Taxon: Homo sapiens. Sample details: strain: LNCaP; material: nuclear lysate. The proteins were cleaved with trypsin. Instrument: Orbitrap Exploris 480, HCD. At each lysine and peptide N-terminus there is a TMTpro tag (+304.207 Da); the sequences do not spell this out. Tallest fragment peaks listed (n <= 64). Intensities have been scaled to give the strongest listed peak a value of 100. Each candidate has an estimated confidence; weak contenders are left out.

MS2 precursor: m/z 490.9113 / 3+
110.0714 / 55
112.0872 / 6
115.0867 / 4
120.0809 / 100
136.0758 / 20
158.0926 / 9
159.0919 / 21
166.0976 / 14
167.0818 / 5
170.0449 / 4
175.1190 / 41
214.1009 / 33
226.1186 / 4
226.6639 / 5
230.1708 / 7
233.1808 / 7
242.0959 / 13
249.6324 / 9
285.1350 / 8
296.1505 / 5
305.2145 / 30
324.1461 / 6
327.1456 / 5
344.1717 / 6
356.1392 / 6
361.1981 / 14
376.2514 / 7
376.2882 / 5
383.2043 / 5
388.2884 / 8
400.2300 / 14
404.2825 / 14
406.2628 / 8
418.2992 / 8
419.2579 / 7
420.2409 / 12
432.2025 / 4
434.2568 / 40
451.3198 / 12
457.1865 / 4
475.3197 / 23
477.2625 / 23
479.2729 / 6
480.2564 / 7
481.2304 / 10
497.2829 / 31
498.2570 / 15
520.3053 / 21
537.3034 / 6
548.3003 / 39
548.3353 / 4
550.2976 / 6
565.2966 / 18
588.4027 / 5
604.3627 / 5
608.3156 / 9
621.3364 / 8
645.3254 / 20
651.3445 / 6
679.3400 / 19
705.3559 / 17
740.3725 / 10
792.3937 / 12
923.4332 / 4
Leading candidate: DGAMFFHWR
Reliability: confident, 99%
Modifications: only the fixed ones; Calculated mass: 1469.7199 Da; Protein: DNA methyltransferase 1-associated protein 1 (DMAP1, Q9NPF5); Protein positions: 107-115; Organism: Homo sapiens; Observed mass: 1469.712 Da; Stretches of unproven order: none
Peaks accounted for:
175.1190: y1
361.1981: y2
498.2570: y3
249.6324: y3^2
645.3254: y4
792.3937: y5
923.4332: y6
420.2409: b1
477.2625: b2
548.3003: b3
679.3400: b4
158.0926: y1-17
344.1717: y2-17
481.2304: y3-17
520.3053: a3
651.3445: a4
285.1350: FH internal
296.1505: HW-28 internal
324.1461: HW internal
432.2025: FFH internal
110.0714: Imm-H
112.0872: Imm-R-17
120.0809: Imm-F
159.0919: Imm-W
305.2145: cleaved tag